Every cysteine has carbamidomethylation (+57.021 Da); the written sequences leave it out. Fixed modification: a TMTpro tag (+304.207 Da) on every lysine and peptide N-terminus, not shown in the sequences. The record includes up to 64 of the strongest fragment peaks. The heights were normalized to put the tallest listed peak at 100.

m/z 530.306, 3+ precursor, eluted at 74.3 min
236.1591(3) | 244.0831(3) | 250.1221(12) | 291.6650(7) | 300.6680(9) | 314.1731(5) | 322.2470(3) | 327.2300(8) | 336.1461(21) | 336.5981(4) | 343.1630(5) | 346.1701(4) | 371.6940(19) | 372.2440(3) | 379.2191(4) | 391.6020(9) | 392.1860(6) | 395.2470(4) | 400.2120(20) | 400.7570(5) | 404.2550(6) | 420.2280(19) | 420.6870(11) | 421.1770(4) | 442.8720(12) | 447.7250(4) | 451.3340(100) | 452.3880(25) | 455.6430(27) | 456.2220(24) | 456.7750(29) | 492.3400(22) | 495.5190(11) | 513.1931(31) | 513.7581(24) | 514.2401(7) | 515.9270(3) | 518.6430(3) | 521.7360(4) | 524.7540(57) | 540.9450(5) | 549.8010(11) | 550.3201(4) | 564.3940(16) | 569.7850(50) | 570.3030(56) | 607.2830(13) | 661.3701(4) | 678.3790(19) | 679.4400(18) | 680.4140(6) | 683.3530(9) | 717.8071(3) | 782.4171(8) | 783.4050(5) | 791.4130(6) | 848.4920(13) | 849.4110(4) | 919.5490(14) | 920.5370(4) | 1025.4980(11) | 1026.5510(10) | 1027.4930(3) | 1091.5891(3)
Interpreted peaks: y1 +K (451.3340); y2 +L (564.3940); y3 +D (679.4400); y5^2 +GA (404.2550); b3 +AFC (683.3530); b4 +V (782.4171); b7 +GAD (1025.4980); y5-H2O^2 (395.2470)
Best candidate: AFCVGADLK (confidence 99%)
Modified residues: only the fixed ones
Formula: C59[13C]14H119N13[15N]4O19S
Order not fixed by the main ion series: A1-C3, G5-A6

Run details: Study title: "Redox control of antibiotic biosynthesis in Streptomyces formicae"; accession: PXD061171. The origin of the sample is Streptomyces formicae. Sample conditions: material: whole-cell biomass; medium: SFM agar; time: 5 days growth. The proteins were cleaved with trypsin. The instrument in this experiment was Orbitrap Eclipse; ions were fragmented by CID.